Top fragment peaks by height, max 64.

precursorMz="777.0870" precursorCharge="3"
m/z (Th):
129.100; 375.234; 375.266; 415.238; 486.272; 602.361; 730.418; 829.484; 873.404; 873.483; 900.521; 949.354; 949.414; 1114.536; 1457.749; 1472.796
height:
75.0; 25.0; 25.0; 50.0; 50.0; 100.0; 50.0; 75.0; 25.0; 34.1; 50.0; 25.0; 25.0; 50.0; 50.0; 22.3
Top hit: VISSVC[+57.0215]LLEGEIEAVQVQSLR
Probability: 90%
Chemical formula: C100H173N27O34S
Calculated monoisotopic mass: 2328.2359 Da
Explained intensity: 55%
Bond coverage: 6 of 20
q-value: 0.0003
Measured neutral mass: 2328.239 Da
Residues the ladder does not order: V1-L8, E9-E13, V17-Q18, S19-R21
Identified fragments:
375.234: y3
486.272: internal VC[+57.0215]LL
602.361: y5
730.418: y6
829.484: y7
900.521: y8
1457.749: y13

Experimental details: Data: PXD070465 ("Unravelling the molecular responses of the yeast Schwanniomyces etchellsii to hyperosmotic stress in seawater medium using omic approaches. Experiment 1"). Sample details: organism: Schwanniomyces etchellsii; strain: CECT 11406; material: yeast cells. Proteins were digested with trypsin. Recorded on TripleTOF 6600+.